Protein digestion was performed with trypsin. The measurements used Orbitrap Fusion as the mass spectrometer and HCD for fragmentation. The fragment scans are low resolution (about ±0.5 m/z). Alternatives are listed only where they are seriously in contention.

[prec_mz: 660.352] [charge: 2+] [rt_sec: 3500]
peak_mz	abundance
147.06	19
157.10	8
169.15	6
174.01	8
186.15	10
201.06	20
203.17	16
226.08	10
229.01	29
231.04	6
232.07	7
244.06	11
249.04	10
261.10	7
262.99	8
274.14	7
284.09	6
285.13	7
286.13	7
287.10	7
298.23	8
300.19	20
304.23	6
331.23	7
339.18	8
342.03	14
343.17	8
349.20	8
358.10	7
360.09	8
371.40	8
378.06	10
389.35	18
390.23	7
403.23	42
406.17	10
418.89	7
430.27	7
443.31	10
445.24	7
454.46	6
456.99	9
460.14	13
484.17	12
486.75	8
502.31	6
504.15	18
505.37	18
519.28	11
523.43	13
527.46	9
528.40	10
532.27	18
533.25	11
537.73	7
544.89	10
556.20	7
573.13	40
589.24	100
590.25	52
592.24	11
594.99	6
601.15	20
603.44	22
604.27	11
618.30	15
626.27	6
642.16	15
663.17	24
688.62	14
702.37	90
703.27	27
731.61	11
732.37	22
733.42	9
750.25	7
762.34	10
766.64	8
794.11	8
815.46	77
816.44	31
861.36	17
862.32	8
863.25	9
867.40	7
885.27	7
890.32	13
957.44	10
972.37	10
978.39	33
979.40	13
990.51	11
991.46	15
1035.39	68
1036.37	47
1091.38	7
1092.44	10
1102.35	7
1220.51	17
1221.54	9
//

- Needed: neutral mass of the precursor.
  Neutral mass: 1318.689 Da; formula: (m/z − 1.00728) × 2.

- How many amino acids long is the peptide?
  12 residues in total.

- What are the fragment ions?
  y2+ +RV at 274.14; y3+ +E at 403.23; y4+ +E at 532.27; y5+ +G at 589.24; y6+ +I at 702.37; y7+ +I at 815.46; y8+ +Y at 978.39; y9+ +G at 1035.39; y11+ +GQ at 1220.51; b2+ +VG at 157.10; b3+ +Q at 285.13; b4+ +G at 342.03; b6+ +YI at 618.30; y5+ 13C at 590.25; y6+ 13C at 703.27; y7+ 13C at 816.44; y8+ 13C at 979.40; y9+ 13C at 1036.37; y11+ 13C at 1221.54

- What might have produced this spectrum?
  VGQGYIIGEERV
Match confidence: almost certain, 99%